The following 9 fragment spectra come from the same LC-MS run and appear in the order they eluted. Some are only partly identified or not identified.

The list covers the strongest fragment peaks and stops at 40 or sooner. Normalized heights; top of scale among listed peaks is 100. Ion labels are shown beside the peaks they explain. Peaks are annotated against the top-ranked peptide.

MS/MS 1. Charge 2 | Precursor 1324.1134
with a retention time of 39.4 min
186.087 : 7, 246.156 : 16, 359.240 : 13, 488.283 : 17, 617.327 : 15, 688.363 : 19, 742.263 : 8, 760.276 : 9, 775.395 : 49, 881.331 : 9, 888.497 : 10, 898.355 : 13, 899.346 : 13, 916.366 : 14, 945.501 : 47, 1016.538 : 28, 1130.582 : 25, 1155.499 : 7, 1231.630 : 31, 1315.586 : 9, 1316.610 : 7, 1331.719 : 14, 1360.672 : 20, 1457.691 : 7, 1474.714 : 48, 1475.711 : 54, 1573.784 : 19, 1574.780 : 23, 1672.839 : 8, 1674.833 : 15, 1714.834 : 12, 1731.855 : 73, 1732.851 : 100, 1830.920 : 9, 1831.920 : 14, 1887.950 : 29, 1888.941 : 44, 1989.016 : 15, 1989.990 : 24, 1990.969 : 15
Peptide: no peptide assigned

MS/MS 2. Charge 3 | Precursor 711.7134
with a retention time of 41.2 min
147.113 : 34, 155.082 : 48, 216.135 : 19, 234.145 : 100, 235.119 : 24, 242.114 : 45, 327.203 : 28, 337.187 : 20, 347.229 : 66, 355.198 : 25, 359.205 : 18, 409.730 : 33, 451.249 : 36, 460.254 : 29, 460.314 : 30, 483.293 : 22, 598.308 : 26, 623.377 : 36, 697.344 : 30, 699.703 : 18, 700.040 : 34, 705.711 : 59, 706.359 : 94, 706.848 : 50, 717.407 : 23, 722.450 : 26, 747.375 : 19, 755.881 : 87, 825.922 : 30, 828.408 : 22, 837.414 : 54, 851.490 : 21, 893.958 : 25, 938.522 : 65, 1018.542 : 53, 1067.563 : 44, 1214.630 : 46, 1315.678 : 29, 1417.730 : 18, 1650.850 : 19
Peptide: not identified

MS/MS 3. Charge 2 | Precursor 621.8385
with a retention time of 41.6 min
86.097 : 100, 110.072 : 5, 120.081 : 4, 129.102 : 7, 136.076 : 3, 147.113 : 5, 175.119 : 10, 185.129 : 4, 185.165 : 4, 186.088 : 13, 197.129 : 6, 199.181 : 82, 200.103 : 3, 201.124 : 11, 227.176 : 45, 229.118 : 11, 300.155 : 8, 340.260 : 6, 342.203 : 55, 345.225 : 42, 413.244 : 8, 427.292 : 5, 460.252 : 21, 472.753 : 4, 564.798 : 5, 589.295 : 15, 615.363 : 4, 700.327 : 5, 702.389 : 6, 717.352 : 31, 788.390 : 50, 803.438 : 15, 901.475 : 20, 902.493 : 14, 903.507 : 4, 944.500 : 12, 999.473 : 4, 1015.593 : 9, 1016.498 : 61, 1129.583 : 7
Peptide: no reliable match

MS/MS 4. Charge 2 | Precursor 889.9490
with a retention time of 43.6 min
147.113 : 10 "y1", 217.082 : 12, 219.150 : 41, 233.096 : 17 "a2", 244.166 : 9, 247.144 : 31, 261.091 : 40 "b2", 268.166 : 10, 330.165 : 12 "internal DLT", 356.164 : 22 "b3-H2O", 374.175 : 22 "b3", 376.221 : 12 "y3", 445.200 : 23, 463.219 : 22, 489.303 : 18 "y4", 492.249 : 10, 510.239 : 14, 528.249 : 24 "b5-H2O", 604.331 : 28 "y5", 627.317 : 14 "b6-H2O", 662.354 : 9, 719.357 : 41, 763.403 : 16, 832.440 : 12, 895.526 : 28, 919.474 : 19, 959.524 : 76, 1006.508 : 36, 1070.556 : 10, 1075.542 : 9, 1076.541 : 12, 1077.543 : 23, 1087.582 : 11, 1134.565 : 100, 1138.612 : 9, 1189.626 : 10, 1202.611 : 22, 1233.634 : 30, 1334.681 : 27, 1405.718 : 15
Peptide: EMLATVGASSLNDLTQK isolated at M+1
Conf.: 0.90
Competing matches: -
Modified residues: none
Monoisotopic mass: 1776.8928 Da
Order not fixed by the main ion series: E1-M2, A4-N12, T15-Q16

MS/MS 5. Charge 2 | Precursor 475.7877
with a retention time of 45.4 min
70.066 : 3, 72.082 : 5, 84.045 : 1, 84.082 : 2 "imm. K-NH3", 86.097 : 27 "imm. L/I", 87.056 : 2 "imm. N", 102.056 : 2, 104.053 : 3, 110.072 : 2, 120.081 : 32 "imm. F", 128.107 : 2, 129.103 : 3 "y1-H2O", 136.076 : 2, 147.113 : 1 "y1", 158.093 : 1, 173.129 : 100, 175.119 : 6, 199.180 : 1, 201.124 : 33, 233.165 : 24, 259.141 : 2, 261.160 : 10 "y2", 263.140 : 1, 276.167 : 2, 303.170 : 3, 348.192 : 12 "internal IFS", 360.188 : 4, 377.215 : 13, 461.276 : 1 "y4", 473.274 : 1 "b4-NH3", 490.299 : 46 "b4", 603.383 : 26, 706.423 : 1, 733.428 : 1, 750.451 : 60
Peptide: TKIFSLNK
Conf.: 0.60
Competing matches: -

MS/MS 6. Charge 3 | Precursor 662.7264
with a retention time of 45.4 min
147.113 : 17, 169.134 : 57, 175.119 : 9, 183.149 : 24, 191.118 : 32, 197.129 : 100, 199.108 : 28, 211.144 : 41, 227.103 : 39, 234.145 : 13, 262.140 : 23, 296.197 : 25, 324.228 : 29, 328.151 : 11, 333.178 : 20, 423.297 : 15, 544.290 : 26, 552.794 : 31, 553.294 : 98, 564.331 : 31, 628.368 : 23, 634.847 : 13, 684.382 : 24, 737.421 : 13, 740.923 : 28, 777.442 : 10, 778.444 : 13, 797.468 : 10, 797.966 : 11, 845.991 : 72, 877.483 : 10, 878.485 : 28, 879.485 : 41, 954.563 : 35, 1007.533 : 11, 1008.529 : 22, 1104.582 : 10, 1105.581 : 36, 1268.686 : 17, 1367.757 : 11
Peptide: unidentified

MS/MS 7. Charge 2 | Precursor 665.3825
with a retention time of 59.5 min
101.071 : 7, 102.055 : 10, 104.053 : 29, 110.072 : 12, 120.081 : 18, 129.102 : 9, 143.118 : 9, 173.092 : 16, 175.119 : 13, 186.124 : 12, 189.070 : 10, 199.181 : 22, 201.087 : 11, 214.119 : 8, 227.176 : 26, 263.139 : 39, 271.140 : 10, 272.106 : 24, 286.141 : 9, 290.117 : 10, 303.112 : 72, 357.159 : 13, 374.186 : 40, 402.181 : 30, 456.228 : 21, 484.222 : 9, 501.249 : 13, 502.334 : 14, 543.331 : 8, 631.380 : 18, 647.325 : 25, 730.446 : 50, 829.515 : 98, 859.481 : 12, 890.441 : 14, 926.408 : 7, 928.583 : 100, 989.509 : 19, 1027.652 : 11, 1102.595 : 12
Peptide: unidentified

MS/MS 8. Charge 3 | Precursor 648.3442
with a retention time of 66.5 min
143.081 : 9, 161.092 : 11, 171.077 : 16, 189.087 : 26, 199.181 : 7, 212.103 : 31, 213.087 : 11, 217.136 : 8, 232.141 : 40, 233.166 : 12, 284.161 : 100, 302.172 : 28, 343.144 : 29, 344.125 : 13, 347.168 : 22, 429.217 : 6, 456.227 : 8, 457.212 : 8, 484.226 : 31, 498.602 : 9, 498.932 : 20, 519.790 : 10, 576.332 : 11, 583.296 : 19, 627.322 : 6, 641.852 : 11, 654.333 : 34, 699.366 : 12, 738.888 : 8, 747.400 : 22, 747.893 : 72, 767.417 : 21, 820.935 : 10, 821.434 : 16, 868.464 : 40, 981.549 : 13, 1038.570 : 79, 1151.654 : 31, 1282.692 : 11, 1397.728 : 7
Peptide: no confident match

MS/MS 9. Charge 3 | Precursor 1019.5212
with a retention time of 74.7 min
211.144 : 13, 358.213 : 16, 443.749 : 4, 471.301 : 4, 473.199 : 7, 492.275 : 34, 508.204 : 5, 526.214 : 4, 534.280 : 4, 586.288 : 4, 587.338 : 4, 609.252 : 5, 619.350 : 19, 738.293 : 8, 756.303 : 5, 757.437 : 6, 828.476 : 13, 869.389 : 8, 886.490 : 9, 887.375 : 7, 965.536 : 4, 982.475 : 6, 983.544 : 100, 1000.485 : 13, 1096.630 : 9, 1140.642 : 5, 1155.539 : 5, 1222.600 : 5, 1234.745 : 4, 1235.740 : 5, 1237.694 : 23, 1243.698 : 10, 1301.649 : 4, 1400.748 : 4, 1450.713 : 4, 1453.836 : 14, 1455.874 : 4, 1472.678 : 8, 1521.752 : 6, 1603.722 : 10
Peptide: no confident match

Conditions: Species: Photorhabdus laumondii. The study examines how the Hfq-dependent small RNA ArcZ controls specialized metabolite production in entomopathogenic bacteria by base-pairing with the mRNA of the repressor HexA. Label-free proteomics of bacterial cell pellets was used alongside transcriptomics to describe the regulon. Peptides were produced with trypsin as the protease. Tandem mass spectra were obtained on Q Exactive.